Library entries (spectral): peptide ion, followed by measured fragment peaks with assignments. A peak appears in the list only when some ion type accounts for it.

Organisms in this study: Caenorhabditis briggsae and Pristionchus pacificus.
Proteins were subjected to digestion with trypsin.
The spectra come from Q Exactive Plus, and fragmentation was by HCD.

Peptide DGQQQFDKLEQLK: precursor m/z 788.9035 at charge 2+
780.392 / 100 parent-NH3++
731.392 / 85 y12++
147.113 / 61 y1
1020.574 / 52 y8
129.103 / 49 y1-H2O
260.197 / 43 y2
1148.634 / 39 y9
301.114 / 38 b3
273.119 / 32 a3
1189.548 / 31 b10
873.511 / 30 y7
429.174 / 29 b4
779.895 / 26 parent-H2O++
388.258 / 24 y3
638.847 / 24 y10++
1317.614 / 24 b11
630.346 / 23 y10-NH3++
517.298 / 20 y4
758.479 / 20 y6
130.086 / 19 y1-NH3
283.104 / 19 b3-H2O
694.367 / 18 y11-NH3++
257.125 / 18 internal QQ
659.315 / 17 b11++
1131.618 / 15 y9-NH3
173.056 / 15 b2
1430.693 / 14 b12
629.845 / 14 y10-H2O++
1259.665 / 14 y10-NH3
557.234 / 13 b5
186.087 / 12 internal GQ
1276.704 / 12 y10
540.209 / 12 b5-NH3
Match confidence: near certain

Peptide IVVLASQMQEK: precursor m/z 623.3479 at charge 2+
213.160 / 100 b2
185.165 / 89 a2
86.097 / 57 immonium L/I
1033.536 / 44 y9
821.382 / 44 y7
934.468 / 39 y8
312.228 / 33 b3
750.345 / 26 y6
129.103 / 8 y1-H2O
147.113 / 7 y1
535.257 / 7 y4
101.071 / 7 immonium Q
284.197 / 4 internal VLA
404.212 / 4 y3
383.264 / 4 internal VVLA
171.149 / 4 internal VV-CO
199.144 / 4 internal VV
130.087 / 3 y1-NH3
663.314 / 3 y5
276.156 / 3 y2
425.313 / 3 b4
496.346 / 2 b5
386.204 / 2 y3-H2O
1016.505 / 2 y9-NH3
Match confidence: near certain

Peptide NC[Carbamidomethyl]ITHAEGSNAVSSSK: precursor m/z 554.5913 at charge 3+
408.209 / 100 y4
694.344 / 61 y14++
507.280 / 57 y5
587.276 / 56 y12++
637.804 / 55 y13++
275.082 / 55 b2
129.102 / 45 y1-H2O
147.113 / 45 y1
774.361 / 41 y15++
1036.493 / 33 y11
578.317 / 31 y6
836.416 / 28 y9
321.178 / 25 y3
629.298 / 25 y13-NH3++
692.365 / 24 y7
130.087 / 20 y1-NH3
247.087 / 17 a2
234.146 / 17 y2
965.458 / 17 y10
239.115 / 16 internal TH
187.072 / 13 internal EG
542.732 / 12 b10++
313.640 / 12 b5++
352.200 / 11 internal ITH
133.043 / 11 immonium C(cam)
258.055 / 11 b2-NH3
187.109 / 9 internal VS
685.348 / 8 y14-H2O++
Match confidence: near certain